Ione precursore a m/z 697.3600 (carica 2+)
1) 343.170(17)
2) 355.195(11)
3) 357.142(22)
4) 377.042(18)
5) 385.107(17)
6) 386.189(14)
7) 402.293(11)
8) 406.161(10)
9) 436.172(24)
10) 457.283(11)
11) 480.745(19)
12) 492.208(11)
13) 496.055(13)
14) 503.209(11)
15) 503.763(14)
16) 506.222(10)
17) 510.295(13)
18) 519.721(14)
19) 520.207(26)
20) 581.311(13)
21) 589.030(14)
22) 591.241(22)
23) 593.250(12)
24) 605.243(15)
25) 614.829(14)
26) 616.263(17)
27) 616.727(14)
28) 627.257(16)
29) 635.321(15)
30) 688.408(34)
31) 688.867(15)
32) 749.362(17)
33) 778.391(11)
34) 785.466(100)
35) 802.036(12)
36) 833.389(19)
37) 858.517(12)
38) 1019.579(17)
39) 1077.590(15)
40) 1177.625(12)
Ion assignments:
688.408: y5
785.466: y6
1019.579: y8
510.295: y8^2+
1177.625: y10
357.142: b4-H2O
520.207: b5-H2O
591.241: b6-H2O
Candidate: TDTGYAPWTIIR [fairly confident]
Chemical formula: C64H96N16O19 | Bond coverage: 4 of 11 | Protein: ADP/GDP-polyphosphate phosphotransferase (BruAb1_0323, Q57F61) | Species: Brucella abortus

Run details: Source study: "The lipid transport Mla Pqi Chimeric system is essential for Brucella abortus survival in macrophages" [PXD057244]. The sample was taken from Brucella abortus. Sample details: material: cell lysate; extract: Strep-tag affinity pull-down of MpcA (MagStrep XT beads). The sample was digested using trypsin. These spectra were measured on timsTOF Pro.